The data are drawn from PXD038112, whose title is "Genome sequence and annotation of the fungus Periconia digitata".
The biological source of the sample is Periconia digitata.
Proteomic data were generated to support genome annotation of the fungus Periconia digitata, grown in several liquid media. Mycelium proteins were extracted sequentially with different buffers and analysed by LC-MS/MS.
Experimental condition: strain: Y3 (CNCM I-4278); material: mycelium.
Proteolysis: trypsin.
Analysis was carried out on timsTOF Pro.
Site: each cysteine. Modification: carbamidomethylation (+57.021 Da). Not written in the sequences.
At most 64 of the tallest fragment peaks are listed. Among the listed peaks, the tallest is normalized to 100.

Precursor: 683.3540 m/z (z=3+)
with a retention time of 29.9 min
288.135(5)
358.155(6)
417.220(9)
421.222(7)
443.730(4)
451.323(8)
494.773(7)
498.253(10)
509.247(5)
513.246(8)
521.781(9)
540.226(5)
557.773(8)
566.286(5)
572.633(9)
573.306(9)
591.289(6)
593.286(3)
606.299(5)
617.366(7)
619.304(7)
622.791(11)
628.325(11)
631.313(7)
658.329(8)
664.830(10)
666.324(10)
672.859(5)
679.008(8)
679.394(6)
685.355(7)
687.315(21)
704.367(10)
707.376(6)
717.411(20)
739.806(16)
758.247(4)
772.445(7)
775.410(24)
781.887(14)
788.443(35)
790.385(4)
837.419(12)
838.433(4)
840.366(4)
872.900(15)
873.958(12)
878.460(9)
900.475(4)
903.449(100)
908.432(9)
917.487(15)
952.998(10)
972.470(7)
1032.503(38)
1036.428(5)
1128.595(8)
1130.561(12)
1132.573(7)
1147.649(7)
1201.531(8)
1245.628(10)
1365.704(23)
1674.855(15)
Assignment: IGEHAPVAQLDEATQLVEK, 90%
PTMs: none
Formula: C89H146N24O31
From protein: Dehydroquinate synthase-like protein (PDIGIT_LOCUS10330, A0A9W4XTN8)
What each peak is: 358.155 int LDE, 443.730 b9-NH3^2, 557.773 b11-NH3^2, 566.286 b11^2, 573.306 y10^2, 628.325 y11-H2O^2, 666.324 b13^2, 672.859 y12^2, 704.367 b7, 717.411 y6, 775.410 b8, 788.443 y7, 837.419 b16^2, 878.460 b17-NH3^2, 900.475 y8-NH3, 903.449 b9, 917.487 y8, 1032.503 y9, 1128.595 y10-NH3